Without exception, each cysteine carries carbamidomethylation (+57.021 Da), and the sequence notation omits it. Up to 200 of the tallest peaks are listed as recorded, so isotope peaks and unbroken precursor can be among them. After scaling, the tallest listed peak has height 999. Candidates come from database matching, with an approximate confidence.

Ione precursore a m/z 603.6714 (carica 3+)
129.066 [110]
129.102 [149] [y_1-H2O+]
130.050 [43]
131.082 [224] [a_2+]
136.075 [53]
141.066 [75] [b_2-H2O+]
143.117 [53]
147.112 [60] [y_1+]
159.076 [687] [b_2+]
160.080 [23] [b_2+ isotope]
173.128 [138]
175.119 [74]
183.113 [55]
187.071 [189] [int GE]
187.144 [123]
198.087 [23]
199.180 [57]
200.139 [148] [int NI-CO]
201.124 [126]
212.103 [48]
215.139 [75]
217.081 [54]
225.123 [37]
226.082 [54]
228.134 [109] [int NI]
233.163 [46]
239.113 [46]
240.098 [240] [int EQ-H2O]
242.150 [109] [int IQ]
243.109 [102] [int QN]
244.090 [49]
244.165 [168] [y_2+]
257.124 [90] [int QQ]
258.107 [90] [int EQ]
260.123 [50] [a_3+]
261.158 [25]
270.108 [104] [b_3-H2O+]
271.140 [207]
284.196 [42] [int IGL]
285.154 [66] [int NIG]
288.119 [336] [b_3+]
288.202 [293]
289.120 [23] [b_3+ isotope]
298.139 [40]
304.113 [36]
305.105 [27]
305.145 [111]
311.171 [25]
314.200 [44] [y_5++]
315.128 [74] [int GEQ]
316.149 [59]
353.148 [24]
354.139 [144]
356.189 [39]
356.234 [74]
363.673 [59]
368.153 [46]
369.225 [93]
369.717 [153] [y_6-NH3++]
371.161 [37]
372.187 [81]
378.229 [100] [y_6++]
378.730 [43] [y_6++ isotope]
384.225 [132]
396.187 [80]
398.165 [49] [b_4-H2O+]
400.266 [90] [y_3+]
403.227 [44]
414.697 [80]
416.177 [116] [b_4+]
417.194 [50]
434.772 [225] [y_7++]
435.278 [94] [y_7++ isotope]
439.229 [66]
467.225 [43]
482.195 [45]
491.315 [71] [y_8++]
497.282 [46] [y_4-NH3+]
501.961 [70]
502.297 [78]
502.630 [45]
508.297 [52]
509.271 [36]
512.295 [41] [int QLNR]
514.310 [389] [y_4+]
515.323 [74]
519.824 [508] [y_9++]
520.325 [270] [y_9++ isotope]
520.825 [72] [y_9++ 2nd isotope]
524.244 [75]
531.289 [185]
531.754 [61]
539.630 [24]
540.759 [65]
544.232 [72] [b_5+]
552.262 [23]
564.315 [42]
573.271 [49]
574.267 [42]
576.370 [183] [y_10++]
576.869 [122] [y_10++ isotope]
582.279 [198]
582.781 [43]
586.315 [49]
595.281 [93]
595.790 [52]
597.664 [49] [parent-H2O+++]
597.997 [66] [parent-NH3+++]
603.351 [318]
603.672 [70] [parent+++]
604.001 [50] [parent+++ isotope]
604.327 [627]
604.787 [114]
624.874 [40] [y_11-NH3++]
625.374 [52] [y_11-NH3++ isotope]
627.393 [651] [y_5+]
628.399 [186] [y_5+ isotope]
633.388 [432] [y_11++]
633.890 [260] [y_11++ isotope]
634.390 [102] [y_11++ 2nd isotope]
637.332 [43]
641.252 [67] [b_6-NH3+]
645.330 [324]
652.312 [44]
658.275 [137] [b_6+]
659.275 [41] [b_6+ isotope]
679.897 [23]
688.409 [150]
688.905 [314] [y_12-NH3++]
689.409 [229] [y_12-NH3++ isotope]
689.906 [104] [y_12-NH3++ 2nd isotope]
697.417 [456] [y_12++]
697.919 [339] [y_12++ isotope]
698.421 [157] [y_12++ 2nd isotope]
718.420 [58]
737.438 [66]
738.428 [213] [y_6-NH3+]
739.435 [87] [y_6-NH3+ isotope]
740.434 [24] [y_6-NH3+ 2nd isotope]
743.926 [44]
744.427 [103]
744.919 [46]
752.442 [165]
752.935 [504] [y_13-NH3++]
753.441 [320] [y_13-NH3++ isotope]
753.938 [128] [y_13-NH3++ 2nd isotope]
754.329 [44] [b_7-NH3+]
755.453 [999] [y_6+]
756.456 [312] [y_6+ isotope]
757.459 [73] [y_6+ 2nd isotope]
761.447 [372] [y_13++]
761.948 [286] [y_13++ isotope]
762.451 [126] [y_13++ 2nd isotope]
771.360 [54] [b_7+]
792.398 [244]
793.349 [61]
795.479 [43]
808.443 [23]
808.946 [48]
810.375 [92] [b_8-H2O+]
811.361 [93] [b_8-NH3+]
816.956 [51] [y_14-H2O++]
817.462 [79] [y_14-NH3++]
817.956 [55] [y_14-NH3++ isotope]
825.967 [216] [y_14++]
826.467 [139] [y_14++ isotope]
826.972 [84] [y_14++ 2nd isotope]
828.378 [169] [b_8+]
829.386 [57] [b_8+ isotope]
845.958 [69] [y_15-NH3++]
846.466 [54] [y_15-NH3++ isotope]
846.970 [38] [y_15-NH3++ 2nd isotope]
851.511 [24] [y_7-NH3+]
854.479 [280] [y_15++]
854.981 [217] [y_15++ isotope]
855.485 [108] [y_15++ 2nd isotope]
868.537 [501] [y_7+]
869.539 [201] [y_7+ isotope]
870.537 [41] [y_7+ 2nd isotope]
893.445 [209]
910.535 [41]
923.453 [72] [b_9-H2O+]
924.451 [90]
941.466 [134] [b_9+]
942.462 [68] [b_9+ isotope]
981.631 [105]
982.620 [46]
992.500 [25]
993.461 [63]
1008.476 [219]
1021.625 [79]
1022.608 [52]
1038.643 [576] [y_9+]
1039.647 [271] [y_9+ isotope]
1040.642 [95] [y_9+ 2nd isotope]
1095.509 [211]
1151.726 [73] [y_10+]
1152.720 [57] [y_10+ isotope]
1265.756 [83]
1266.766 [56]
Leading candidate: TGEQQNIGLIQLNRPK
Probability: 0.99
PTMs: none
Chemical formula: C77H133N25O25
Share of listed intensity explained: 67%
Bonds covered: 15 of 15
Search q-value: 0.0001
Source protein: Probable enoyl-CoA hydratase, mitochondrial (PSYICH_LOCUS2354, A0A9P0G7N4)
Position in protein: 48-63
Organism: Psylliodes chrysocephalus
Stretches of unproven order: none

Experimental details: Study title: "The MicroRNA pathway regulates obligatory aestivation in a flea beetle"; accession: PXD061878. The material is from Psylliodes chrysocephalus. Digestion protease: trypsin. These are HCD spectra acquired on Q Exactive.